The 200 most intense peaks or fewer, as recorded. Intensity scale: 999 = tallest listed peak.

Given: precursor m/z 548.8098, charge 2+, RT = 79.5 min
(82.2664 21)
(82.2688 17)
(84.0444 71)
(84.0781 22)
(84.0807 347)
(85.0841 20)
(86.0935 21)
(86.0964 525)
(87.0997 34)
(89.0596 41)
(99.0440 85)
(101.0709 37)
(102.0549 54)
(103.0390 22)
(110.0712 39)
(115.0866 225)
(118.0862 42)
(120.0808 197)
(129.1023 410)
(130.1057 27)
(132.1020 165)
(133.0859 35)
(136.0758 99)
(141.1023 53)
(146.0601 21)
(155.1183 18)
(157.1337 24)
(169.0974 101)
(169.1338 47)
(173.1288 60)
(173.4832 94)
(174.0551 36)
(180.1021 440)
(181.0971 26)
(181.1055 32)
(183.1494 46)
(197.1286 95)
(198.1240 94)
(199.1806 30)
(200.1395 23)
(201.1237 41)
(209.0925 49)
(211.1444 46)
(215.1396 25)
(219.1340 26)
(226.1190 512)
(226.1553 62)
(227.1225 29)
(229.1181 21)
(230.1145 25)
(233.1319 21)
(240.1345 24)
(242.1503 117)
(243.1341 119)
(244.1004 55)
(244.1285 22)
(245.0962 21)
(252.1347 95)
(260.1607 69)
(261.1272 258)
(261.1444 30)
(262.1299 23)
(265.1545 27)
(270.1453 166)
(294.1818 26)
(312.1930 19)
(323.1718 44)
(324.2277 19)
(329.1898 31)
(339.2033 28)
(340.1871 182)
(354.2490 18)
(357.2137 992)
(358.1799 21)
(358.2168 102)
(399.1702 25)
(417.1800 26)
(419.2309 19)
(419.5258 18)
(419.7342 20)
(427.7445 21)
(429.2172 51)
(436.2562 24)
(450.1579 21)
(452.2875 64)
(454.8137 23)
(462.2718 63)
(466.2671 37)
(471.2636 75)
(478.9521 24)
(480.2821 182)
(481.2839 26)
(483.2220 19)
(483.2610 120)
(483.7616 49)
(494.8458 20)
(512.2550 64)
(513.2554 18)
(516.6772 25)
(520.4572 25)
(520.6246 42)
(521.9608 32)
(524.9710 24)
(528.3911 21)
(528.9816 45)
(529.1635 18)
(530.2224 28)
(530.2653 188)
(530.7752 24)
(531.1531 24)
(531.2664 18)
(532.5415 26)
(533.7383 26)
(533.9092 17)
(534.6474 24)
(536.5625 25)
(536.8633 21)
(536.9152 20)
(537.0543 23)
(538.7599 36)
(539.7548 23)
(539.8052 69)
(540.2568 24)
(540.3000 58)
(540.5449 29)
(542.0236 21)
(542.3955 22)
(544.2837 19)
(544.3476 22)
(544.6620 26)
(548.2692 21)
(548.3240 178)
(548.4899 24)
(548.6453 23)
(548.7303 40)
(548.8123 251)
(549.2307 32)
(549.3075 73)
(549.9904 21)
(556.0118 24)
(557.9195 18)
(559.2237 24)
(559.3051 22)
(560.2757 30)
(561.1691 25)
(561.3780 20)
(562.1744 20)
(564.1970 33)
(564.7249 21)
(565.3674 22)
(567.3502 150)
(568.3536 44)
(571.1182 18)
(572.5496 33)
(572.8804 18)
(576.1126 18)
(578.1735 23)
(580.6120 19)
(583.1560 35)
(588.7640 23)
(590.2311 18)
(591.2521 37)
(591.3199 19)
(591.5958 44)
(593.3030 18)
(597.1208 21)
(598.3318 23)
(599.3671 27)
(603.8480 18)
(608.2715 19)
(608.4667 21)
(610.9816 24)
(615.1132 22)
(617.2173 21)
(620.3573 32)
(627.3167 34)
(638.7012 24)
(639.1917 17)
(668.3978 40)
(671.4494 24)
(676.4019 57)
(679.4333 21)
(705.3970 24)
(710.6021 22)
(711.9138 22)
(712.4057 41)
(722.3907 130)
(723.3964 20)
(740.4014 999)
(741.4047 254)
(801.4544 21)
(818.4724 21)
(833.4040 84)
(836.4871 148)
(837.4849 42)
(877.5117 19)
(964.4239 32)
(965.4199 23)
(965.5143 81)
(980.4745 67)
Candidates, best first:
1. IM(ox)PATPLPQI 0.99
Modified residues: oxidation on M2
Elemental formula: C50H85N11O14S
Calculated mass: 1095.5998 Da
Precursor mass error: +4.8 ppm
Share of listed intensity explained: 53%
Protein match: Protein lin-54 homolog (LIN54, Q6MZP7)
Location: 437-446
Protein's organism: Homo sapiens
Order not shown by the fragments: I1-M2
Fragment matches:
84.0444: imm Q-NH3
86.0964: imm L/I
87.0997: imm L/I isotope
101.0709: imm Q
132.1020: y(1)
141.1023: internal-PA-CO
169.0974: internal-PA
183.1494: internal-PL-CO
197.1286: b(2)-CH4SO
198.1240: internal-PQ-CO
211.1444: internal-PL
226.1190: internal-PQ
227.1225: internal-PQ isotope
233.1319: a(2)
242.1503: y(2)-H2O
243.1341: y(2)-NH3
245.0962: internal-M(ox)P
252.1347: internal-PAT-H2O
260.1607: y(2)
261.1272: b(2)
262.1299: b(2) isotope
270.1453: internal-PAT
294.1818: b(3)-CH4SO
312.1930: internal-TPL
339.2033: y(3)-H2O
340.1871: y(3)-NH3
357.2137: y(3)
358.1799: b(3)
358.2168: y(3) isotope
417.1800: internal-M(ox)PAT
429.2172: b(4)
436.2562: internal-PLPQ
452.2875: y(4)-H2O
466.2671: b(5)-CH4SO
480.2821: internal-PATPL
481.2839: internal-PATPL isotope
512.2550: b(5)-H2O
513.2554: b(5)-H2O isotope
530.2653: b(5)
531.2664: b(5) isotope
539.8052: precursor-H2O^2
540.3000: precursor-NH3^2
567.3502: y(5)
568.3536: y(5) isotope
627.3167: b(6)
668.3978: y(6)
676.4019: b(7)-CH4SO
712.4057: a(7)
722.3907: b(7)-H2O
723.3964: b(7)-H2O isotope
740.4014: b(7)
741.4047: b(7) isotope
818.4724: y(8)-H2O
836.4871: y(8)
837.4849: y(8) isotope
965.5143: b(9)

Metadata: organism=Homo sapiens. Sample conditions: run type: fraction series; strain: SK-N-MC expressing HLA-A*02:01; material: cells; health: Ewing sarcoma; treatment: interferon gamma; dose: 100 IU/mL; time: 24 h; extract: HLA class I peptides (bb7.2 immunoprecipitation); fraction: 4. The experiment did not involve protease digestion of the sample. Peptides were fragmented with HCD and the spectra were recorded on Orbitrap Fusion.